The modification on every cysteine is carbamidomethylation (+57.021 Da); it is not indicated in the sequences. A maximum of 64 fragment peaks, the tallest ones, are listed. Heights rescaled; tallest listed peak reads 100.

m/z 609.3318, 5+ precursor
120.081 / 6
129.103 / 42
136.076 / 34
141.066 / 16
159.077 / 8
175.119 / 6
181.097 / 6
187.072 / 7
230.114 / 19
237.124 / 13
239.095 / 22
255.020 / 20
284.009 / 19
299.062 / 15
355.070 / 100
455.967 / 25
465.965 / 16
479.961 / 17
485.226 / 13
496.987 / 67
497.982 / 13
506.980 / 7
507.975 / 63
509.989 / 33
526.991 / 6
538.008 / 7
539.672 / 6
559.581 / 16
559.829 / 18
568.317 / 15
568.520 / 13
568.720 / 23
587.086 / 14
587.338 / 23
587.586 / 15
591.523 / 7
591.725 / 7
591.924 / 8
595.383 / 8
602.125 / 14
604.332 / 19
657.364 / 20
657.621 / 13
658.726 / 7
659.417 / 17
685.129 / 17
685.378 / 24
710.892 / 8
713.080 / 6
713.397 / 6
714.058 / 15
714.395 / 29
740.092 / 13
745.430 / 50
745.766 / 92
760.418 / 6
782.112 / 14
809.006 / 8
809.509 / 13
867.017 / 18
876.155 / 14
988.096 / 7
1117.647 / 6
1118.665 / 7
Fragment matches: y1 +R = 175.119; y9(2+) = 595.383; y10(2+) +K = 659.417; y12(2+) +WI = 809.006; y12(3+) = 539.672; y15(3+) +NKD = 658.726; y16(3+) +Y = 713.080; y17(2+) +P = 1117.647; y17(3+) = 745.430; y20(3+) +TYQ = 876.155; b2 +AD = 187.072; a2 = 159.077; immonium Y = 136.076; y17(3+)+i = 745.766; y12(2+)+i = 809.509
Peptide candidates:
#1 ADTQTYQPYNKDWIKEKIYVLLRR as its M+1 isotope 90%
Modifications: none
Theoretical neutral mass: 3040.6134 Da
Backbone bonds with an ion: 9 of 23
Protein match: Enhancer of rudimentary homolog (ERH, P84090)
Position in protein: 74-97
Observed mass: 3041.623 Da (M+1 peak)

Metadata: The sample was taken from Homo sapiens. The proteins underwent trypsin digestion. Fragmentation mode: HCD.